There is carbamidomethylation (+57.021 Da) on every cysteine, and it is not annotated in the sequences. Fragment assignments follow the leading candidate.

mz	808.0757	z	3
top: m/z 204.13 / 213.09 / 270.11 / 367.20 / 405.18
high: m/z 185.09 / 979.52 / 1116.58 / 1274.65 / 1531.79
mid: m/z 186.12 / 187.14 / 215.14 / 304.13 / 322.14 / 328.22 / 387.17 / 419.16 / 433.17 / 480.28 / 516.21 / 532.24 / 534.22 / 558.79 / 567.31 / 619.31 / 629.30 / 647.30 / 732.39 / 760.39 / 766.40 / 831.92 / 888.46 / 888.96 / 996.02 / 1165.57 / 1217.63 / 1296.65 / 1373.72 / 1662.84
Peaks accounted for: 185.09 (a2) | 186.12 (y2-H2O) | 187.14 (int(TL-CO)) | 204.13 (y2) | 213.09 (b2) | 215.14 (int(TL)) | 270.11 (b3) | 304.13 (int(GYT-H2O)) | 322.14 (int(GYT)) | 328.22 (int(TLL)) | 367.20 (y3) | 405.18 (a4) | 433.17 (b4) | 480.28 (y4) | 516.21 (b5-H2O) | 534.22 (b5) | 558.79 (y10(2+)) | 567.31 (y5) | 619.31 (a6) | 629.30 (b6-H2O) | 647.30 (b6) | 732.39 (a7) | 760.39 (b7) | 766.40 (y15(2+)) | 831.92 (y16(2+)) | 888.46 (y17(2+)) | 888.96 (y17(2+) iso1) | 979.52 (y9) | 1116.58 (y10) | 1217.63 (y11) | 1274.65 (y12) | 1373.72 (y13) | 1531.79 (y15) | 1662.84 (y16)
Best match: PDGYTLLMGTVGTHGINQSLYGK
Assignment confidence: near certain, 99%
Modifications: none; Explained intensity: 93%; Bond coverage: 16 of 22; From protein: Extra-cytoplasmic Solute Receptor protein (bug, Q1LIK9); Species: Cupriavidus metallidurans; Observed mass: 2421.205 Da

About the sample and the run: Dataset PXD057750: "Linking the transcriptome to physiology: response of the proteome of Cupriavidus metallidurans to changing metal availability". Species sampled: Cupriavidus metallidurans CH34. Conditions of this sample: medium: Tris-buffered mineral salt medium with sodium gluconate. Proteolysis was carried out with trypsin. MS/MS on Orbitrap Exploris 480, fragmentation by HCD.